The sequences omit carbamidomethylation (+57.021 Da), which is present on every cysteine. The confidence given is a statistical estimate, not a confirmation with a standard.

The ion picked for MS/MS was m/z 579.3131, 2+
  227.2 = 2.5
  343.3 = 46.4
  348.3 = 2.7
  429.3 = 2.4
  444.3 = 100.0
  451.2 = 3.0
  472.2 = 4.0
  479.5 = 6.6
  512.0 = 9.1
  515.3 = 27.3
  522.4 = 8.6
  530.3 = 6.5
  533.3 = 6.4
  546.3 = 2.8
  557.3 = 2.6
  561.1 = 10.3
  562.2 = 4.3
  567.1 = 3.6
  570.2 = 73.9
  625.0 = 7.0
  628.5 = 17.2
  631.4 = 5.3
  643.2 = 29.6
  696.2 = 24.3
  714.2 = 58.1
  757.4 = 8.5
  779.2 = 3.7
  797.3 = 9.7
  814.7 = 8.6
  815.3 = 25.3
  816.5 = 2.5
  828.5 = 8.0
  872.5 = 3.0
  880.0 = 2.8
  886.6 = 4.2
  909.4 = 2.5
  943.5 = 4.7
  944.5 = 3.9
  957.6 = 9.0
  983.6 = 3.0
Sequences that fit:
- SLEAEIATPAR	confident, 99%
Elemental formula: C49H84N14O18 | Calculated monoisotopic mass: 1156.6088 Da | Precursor mass error: +2.5 ppm | Bonds covered: 8 of 10 | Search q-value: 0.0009
Identified fragments: 343.3 (y3) | 444.3 (y4) | 515.3 (y5) | 628.5 (y6) | 757.4 (y7) | 828.5 (y8) | 957.6 (y9) | 479.5 (y9++) | 530.3 (b5) | 643.2 (b6) | 714.2 (b7) | 815.3 (b8) | 983.6 (b10) | 696.2 (b7-H2O) | 797.3 (b8-H2O) | 570.2 (p-H2O++) | 816.5 (b8 isotope)

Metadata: The sample under study is from Oryza sativa. Conditions of this sample: material: undifferentiated cultured cells; extract: tryptic digest; fraction: SCX fraction 2. Proteins were digested with trypsin. MS/MS acquired on LTQ Orbitrap. Fragment m/z values are accurate only to about 0.5.